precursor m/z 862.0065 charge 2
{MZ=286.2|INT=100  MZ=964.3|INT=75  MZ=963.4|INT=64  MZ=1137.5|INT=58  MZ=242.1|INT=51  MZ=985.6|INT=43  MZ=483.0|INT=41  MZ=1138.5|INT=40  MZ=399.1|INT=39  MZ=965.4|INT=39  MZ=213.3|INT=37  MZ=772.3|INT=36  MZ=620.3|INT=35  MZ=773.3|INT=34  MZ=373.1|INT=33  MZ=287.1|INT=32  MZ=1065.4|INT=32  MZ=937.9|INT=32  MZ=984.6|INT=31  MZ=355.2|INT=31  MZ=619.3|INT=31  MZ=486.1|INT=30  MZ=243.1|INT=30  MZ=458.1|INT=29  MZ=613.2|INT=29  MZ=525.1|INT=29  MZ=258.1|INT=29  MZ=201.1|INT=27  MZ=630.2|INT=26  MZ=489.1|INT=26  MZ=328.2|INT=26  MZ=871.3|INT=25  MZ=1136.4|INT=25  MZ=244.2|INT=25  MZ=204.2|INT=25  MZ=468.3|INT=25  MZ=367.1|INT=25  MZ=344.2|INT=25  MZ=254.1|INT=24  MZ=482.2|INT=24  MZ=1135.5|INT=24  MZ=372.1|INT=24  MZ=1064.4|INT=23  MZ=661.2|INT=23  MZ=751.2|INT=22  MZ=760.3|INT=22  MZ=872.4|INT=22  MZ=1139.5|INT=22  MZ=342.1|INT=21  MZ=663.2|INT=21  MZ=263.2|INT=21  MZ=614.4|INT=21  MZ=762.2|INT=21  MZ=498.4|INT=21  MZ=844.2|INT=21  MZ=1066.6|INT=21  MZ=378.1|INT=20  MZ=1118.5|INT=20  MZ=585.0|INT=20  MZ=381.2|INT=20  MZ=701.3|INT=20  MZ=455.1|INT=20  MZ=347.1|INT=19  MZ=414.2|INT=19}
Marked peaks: y_6 (630.2), y_7 (701.3), y_8 (772.3), y_9 (871.3), y_10 (984.6), y_13++ (619.3), b_3 (286.2), b_4 (399.1), b_5 (486.1), y_2-H2O (242.1), b_4-H2O (381.2), b_5-H2O (468.3), a_3 (258.1)
Shortlist:
#1 DGLLSPGVLVAAAELGIK 90%
Modifications: none
Molecular formula: C78H135N19O24
Theoretical neutral mass: 1721.9927 Da
Precursor error: +3.3 ppm
Explained intensity: 24%
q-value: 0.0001
Protein: Histidinol dehydrogenase (hisD, O34651)
Protein positions: 159-176
Neutral mass: 1721.998 Da
Residues whose order the peaks leave open: D1-L3, P6-V8, A13-K18

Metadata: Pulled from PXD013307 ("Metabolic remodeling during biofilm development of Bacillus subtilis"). The biological source of the sample is Bacillus subtilis subsp. subtilis NCIB 3610 = ATCC 6051 = DSM 10. Digestion enzyme: trypsin. Tandem mass spectra were obtained by HCD. Fragment tolerance: 0.5 m/z.